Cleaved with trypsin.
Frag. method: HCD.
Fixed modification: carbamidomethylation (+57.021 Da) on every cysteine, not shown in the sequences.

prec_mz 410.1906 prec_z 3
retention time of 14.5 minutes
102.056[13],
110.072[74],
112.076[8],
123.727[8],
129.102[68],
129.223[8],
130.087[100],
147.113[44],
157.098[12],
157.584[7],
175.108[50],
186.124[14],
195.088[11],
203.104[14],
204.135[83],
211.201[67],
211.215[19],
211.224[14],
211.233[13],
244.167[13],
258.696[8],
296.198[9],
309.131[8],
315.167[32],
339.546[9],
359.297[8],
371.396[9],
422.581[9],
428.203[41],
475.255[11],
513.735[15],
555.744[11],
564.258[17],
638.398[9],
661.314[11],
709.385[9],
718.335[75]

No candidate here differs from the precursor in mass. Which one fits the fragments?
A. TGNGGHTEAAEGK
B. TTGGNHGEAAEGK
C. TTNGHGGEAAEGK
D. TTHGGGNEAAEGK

C = TTNGHGGEAAEGK.

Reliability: 0.99
Peak annotations:
mz,ion
147.113,y1
204.135,y2
475.255,y5
661.314,y7
718.335,y8
428.203,y9^2+
513.735,y11^2+
564.258,y12^2+
203.104,b2
129.102,y1-18
130.087,y1-17
186.124,y2-18
315.167,y3-18
555.744,y12-17^2+
175.108,a2
195.088,internal GH
309.131,internal NGH
102.056,imm. E
110.072,imm. H